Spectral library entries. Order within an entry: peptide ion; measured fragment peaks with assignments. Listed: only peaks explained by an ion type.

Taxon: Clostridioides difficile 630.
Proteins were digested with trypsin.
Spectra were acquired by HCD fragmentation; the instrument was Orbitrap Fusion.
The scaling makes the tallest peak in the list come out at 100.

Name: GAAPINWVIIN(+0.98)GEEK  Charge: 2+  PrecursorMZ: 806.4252
159.091 / 10 [imm W]
240.132 / 12 [AAP internal]
276.153 / 18 [y(2)]
297.153 / 12 [b(4)]
325.186 / 51 [PIN internal]
400.196 / 25 [NWV internal]
462.219 / 50 [y(4)]
511.266 / 20 [PINW internal]
513.282 / 15 [INWV internal]
577.247 / 100 [y(5)]
690.324 / 62 [y(6)]
803.414 / 58 [y(7)]
902.479 / 52 [y(8)]
1088.557 / 20 [y(9)]
1202.607 / 32 [y(10)]
Certainty: 99%